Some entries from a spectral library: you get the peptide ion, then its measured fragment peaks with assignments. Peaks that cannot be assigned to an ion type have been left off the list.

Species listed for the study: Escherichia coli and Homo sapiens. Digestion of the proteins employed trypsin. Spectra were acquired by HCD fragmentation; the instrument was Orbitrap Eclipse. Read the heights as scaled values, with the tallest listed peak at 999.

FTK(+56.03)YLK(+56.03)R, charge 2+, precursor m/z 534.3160
[
#1 86.097 818 Imm-L/I
#2 120.081 999 Imm-F
#3 136.077 932 Imm-Y
#4 175.120 371 y1
#5 221.130 303 a2
#6 249.125 113 b2
#7 359.243 159 y2
#8 410.262 158 y5²⁺
#9 415.237 243 b3-H2O
#10 460.786 147 y6²⁺
#11 472.328 300 y3
#12 596.310 98 b4
#13 635.393 861 y4
#14 819.515 659 y5
#15 920.561 224 y6
]
Probability: 90%

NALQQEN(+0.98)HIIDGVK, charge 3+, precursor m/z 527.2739
[
#1 110.071 213 Imm-H
#2 129.102 726 y1-H2O
#3 130.086 308 y1-NH3
#4 147.113 625 y1
#5 158.093 999 a2
#6 186.087 678 b2
#7 299.172 426 b3
#8 303.203 544 y3
#9 418.230 365 y4
#10 531.314 398 y5
#11 568.290 237 y10-H2O²⁺
#12 568.785 431 y10-NH3²⁺
#13 632.320 541 y11-H2O²⁺
#14 632.814 867 y11-NH3²⁺
#15 644.397 365 y6
#16 697.867 300 y12²⁺
#17 781.456 343 y7
#18 896.482 329 y8
#19 1025.523 330 y9
#20 1136.556 234 y10-NH3
]
Probability: 99%